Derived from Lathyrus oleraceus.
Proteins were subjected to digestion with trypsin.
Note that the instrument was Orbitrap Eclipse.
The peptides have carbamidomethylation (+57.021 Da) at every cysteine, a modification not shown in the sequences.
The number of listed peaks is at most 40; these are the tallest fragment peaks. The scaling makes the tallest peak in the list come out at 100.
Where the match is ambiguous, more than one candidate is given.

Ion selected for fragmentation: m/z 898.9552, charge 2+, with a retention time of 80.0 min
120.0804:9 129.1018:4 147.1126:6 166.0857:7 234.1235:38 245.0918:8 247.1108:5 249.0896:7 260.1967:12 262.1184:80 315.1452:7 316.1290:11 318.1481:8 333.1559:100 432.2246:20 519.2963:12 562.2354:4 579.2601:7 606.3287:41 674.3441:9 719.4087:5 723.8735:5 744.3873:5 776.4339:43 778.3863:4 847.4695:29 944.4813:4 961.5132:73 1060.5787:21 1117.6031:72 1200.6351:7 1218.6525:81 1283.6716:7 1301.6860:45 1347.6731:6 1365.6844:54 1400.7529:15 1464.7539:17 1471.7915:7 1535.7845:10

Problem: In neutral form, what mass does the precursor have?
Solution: Subtract 1.00728 from the m/z and multiply the result by 2: 1795.896 Da.

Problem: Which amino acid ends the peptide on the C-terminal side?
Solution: Residue: lysine (K).

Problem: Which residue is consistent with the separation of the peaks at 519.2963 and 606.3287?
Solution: The interval measures 87.0324 and matches serine (S), residue mass 87.0320.

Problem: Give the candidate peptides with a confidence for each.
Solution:
  NFAVM(ox)TGVNAGISCVLK (0.99)

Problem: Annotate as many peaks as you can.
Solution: Imm-F 120.0804, y1-H2O 129.1018, y1 147.1126, a2 234.1235, b2-NH3 245.0918, int VM(ox) 247.1108, int M(ox)T 249.0896, y2 260.1967, b2 262.1184, b3-H2O 315.1452, b3-NH3 316.1290, int AVM(ox) 318.1481, b3 333.1559, b4 432.2246, y4 519.2963, b5-NH3 562.2354, b5 579.2601, y5 606.3287, y13-H2O++ 674.3441, y6 719.4087, y14-H2O++ 723.8735, y7 776.4339, y8 847.4695, y9-NH3 944.4813, y9 961.5132, y10 1060.5787, y11 1117.6031, y12-H2O 1200.6351, y12 1218.6525, y13-CH4SO 1301.6860, y13-H2O 1347.6731, y13 1365.6844, y14-CH4SO 1400.7529, y14 1464.7539, y15-CH4SO 1471.7915, y15 1535.7845